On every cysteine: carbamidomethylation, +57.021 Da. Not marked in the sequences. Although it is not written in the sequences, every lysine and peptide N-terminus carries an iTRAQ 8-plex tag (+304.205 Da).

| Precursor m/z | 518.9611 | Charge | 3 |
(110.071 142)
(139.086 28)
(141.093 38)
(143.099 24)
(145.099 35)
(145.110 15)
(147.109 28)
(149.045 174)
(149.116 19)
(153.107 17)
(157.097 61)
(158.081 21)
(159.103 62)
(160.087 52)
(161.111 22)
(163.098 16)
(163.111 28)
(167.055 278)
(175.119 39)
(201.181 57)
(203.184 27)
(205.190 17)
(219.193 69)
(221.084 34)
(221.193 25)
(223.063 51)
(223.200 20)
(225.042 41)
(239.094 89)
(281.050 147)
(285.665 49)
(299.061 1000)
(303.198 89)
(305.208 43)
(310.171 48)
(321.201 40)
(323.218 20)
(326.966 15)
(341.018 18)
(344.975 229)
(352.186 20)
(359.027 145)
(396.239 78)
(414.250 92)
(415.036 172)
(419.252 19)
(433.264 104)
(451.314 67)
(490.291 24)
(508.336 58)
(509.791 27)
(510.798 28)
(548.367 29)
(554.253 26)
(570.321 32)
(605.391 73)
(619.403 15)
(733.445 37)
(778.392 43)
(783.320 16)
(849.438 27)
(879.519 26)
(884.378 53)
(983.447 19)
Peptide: GSGGTGGATPGK
Confidence: 90%
Alternatives: -
Modifications: only the fixed ones | Calculated mass: 1553.8623 Da | Matched intensity: 9% | Bonds covered: 5 of 11 | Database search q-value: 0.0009 | Species: Penaeus vannamei
Ion assignments:
(110.071 142) = n/a
(139.086 28) = n/a
(141.093 38) = n/a
(143.099 24) = n/a
(145.099 35) = n/a
(145.110 15) = n/a
(147.109 28) = n/a
(149.045 174) = n/a
(149.116 19) = n/a
(153.107 17) = n/a
(157.097 61) = n/a
(158.081 21) = n/a
(159.103 62) = n/a
(160.087 52) = n/a
(161.111 22) = n/a
(163.098 16) = n/a
(163.111 28) = n/a
(167.055 278) = n/a
(175.119 39) = n/a
(201.181 57) = n/a
(203.184 27) = n/a
(205.190 17) = n/a
(219.193 69) = n/a
(221.084 34) = n/a
(221.193 25) = n/a
(223.063 51) = n/a
(223.200 20) = n/a
(225.042 41) = n/a
(239.094 89) = n/a
(281.050 147) = n/a
(285.665 49) = n/a
(299.061 1000) = n/a
(303.198 89) = y3++
(305.208 43) = cleaved tag
(310.171 48) = n/a
(321.201 40) = n/a
(323.218 20) = n/a
(326.966 15) = n/a
(341.018 18) = n/a
(344.975 229) = n/a
(352.186 20) = n/a
(359.027 145) = n/a
(396.239 78) = n/a
(414.250 92) = n/a
(415.036 172) = n/a
(419.252 19) = n/a
(433.264 104) = n/a
(451.314 67) = y1+
(490.291 24) = n/a
(508.336 58) = y2+
(509.791 27) = n/a
(510.798 28) = n/a
(548.367 29) = n/a
(554.253 26) = n/a
(570.321 32) = n/a
(605.391 73) = y3+
(619.403 15) = n/a
(733.445 37) = n/a
(778.392 43) = b7+
(783.320 16) = n/a
(849.438 27) = b8+
(879.519 26) = n/a
(884.378 53) = n/a
(983.447 19) = n/a

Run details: The analysed material came from Penaeus vannamei. Conditions of this sample: material: hepatopancreas; treatment: white spot syndrome virus infection; time: 12 h post infection. The digestion used trypsin. Acquisition instrument: Q Exactive HF.